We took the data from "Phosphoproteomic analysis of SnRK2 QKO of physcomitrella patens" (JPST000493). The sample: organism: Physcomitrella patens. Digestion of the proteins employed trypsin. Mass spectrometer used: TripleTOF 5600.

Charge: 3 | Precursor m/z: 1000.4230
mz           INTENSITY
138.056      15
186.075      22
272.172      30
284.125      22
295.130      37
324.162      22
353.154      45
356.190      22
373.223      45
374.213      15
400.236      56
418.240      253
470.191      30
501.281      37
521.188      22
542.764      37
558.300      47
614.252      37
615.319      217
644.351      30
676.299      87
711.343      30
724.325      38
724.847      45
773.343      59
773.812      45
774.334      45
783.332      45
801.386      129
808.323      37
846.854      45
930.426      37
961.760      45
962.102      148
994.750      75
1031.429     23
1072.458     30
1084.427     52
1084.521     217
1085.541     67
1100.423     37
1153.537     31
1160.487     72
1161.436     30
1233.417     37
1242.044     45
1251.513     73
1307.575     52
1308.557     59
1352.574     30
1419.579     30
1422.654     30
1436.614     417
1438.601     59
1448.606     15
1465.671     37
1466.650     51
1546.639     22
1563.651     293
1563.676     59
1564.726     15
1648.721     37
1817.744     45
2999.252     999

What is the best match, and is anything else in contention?
NTHPPEPEEEFEPNTS(ph)PGEWGGQTPR [very strong]

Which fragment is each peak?
272.172 → y2
284.125 → PGE internal
353.154 → b3
356.190 → y3-NH3
373.223 → y3
501.281 → y4
542.764 → y10^2
558.300 → y5
615.319 → y6
676.299 → b6
773.343 → b7
773.812 → y14-NH3^2
801.386 → y7
846.854 → y15^2
930.426 → y8
994.750 → precursor-NH3^3
1031.429 → b9
1084.521 → y10
1153.537 → y11-H3PO4
1160.487 → b10
1251.513 → y11
1307.575 → b11
1352.574 → y12
1419.579 → b12-NH3
1436.614 → b12
1448.606 → y13-H2O
1465.671 → y14-H3PO4
1546.639 → y14-NH3
1563.651 → y14
1817.744 → b16-H3PO4
2999.252 → precursor

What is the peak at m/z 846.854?
It is y15^2 at m/z 846.854: the last 15 residues (EPNTSPGEWGGQTPR), charge 2+.